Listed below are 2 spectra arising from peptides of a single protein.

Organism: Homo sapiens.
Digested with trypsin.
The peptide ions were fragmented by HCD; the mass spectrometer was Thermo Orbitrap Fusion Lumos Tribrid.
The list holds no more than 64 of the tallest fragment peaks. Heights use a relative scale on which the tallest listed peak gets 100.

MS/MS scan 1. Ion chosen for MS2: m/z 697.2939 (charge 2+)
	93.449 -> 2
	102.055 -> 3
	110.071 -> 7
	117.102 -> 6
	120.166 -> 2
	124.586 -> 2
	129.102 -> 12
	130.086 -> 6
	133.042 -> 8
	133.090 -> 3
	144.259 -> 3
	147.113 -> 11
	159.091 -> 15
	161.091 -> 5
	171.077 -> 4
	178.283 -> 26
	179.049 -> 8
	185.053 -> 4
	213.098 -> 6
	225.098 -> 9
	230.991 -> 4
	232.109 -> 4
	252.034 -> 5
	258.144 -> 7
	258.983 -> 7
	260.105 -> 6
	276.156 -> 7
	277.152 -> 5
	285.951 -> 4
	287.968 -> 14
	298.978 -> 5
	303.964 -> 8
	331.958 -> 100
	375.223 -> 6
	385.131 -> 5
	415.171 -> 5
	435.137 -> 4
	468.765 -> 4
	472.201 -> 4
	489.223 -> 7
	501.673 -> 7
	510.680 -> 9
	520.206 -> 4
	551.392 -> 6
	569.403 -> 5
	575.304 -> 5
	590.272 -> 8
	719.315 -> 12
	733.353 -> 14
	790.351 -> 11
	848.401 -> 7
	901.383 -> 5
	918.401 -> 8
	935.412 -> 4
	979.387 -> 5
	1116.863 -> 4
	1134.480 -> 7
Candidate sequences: {"VC[Carbamidomethyl]SEQAETGPC[Carbamidomethyl]R": "almost certain"}
What each peak is: {"489.22": "y4", "590.27": "y5", "719.32": "y6", "790.35": "y7", "918.40": "y8", "1134.48": "y10", "260.11": "b2", "415.17": "y3-NH3", "472.20": "y4-NH3", "901.38": "y8-NH3", "232.11": "a2", "102.06": "Imm-E", "133.04": "Imm-C(cam)"}

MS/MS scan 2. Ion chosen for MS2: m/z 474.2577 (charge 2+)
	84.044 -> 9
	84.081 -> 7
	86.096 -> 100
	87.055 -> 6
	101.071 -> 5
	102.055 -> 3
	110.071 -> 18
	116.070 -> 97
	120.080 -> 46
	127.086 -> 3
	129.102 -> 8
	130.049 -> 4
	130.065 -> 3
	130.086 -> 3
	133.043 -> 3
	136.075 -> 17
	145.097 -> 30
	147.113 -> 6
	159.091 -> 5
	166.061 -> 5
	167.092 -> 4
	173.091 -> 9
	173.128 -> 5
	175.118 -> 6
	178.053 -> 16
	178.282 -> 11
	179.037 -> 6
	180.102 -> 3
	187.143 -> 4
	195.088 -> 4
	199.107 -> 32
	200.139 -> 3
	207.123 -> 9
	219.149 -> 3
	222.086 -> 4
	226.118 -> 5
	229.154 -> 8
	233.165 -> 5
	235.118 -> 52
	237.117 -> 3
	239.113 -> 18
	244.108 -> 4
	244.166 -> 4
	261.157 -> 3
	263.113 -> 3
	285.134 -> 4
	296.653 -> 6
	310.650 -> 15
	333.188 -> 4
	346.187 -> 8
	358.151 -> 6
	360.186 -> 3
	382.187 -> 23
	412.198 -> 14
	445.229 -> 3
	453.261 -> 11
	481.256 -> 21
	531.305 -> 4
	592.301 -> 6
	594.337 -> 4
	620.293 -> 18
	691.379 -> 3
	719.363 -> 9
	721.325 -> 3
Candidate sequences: {"THPHFVIP": "highly likely"}
What each peak is: {"116.07": "y1", "229.15": "y2", "239.11": "b2", "237.12": "b4(2+)", "620.29": "b5", "310.65": "b5(2+)", "719.36": "b6", "360.19": "b6(2+)", "592.30": "a5", "207.12": "int. HP-CO", "235.12": "int. HP", "285.13": "int. HF", "382.19": "int. PHF", "481.26": "int. PHFV", "594.34": "int. PHFVI", "86.10": "Imm-L/I", "110.07": "Imm-H", "120.08": "Imm-F"}

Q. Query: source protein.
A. Amyloid-beta precursor protein (APP, P05067).

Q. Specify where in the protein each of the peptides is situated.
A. THPHFVIP (107-114), VCSEQAETGPCR (290-301).

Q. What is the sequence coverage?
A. The protein has 770 residues and they cover 20 of them (3%).